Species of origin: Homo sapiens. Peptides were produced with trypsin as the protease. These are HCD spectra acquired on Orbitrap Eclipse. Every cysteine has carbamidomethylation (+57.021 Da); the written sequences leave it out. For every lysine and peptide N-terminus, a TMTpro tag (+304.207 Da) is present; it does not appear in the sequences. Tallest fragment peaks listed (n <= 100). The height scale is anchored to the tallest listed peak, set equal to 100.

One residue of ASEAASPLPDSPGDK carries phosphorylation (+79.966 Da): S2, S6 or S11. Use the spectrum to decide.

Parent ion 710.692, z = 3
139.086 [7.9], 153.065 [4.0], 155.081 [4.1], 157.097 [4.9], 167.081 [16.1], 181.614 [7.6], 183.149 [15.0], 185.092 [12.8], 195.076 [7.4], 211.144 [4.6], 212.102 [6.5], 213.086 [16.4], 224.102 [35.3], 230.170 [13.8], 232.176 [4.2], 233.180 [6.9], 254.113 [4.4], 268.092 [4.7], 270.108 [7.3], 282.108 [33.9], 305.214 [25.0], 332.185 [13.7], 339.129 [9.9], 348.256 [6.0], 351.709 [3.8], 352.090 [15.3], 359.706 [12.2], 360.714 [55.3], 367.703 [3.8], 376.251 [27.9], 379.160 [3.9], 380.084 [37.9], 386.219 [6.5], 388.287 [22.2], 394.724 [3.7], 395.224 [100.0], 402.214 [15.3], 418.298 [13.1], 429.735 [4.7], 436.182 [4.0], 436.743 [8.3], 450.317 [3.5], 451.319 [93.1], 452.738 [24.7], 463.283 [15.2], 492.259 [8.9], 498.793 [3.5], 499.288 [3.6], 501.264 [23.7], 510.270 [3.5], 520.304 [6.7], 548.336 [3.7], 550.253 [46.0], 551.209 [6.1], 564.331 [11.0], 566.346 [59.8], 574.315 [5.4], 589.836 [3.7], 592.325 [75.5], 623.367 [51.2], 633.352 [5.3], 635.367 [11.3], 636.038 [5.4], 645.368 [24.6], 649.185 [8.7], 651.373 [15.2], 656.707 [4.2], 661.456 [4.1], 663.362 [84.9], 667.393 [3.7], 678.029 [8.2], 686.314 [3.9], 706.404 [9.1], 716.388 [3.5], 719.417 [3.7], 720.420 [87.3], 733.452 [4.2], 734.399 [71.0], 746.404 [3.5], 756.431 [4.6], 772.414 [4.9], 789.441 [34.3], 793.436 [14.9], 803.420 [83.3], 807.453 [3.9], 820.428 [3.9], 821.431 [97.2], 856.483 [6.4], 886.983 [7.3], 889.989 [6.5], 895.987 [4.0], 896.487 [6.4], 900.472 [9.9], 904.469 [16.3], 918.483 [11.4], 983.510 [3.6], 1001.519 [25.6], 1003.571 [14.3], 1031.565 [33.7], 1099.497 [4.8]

It sits on S11: ASEAASPLPDS[Phospho]PGDK. For y(7)++ at 550.253, b(6) at 821.431 and b(8) at 1031.565, S11 gives a match and placement on S6 gives none. ion(s): b(3) at 592.325, b(4) at 663.362 and b(6) at 821.431 | fits: S11 | does not fit: S2.

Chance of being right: 0.99
Fragment annotation: 451.319 = y(1), 566.346 = y(2), 623.367 = y(3), 720.420 = y(4), 360.714 = y(4)++, 1099.497 = y(7), 550.253 = y(7)++, 376.251 = b(1), 463.283 = b(2), 592.325 = b(3), 663.362 = b(4), 734.399 = b(5), 821.431 = b(6), 918.483 = b(7), 1031.565 = b(8), 548.336 = y(2)-H2O, 351.709 = y(4)-H2O++, 789.441 = y(5)-H3PO4, 395.224 = y(5)-H3PO4++, 904.469 = y(6)-H3PO4, 452.738 = y(6)-H3PO4++, 1001.519 = y(7)-H3PO4, 501.264 = y(7)-H3PO4++, 574.315 = b(3)-H2O, 716.388 = b(5)-H2O, 803.420 = b(6)-H2O, 900.472 = b(7)-H2O, 348.256 = a(1), 564.331 = a(3), 635.367 = a(4), 706.404 = a(5), 793.436 = a(6), 1003.571 = a(8), 678.029 = precursor-H3PO4+++, 155.081 = internal PG, 157.097 = internal SP-CO, 167.081 = internal SP-H2O, 183.149 = internal PL-CO, 185.092 = internal SP, 211.144 = internal PL, 213.086 = internal PD, 270.108 = internal PGD, 380.084 = internal PDS[Phospho], 649.185 = internal PDS[Phospho]PGD, 305.214 = cleaved tag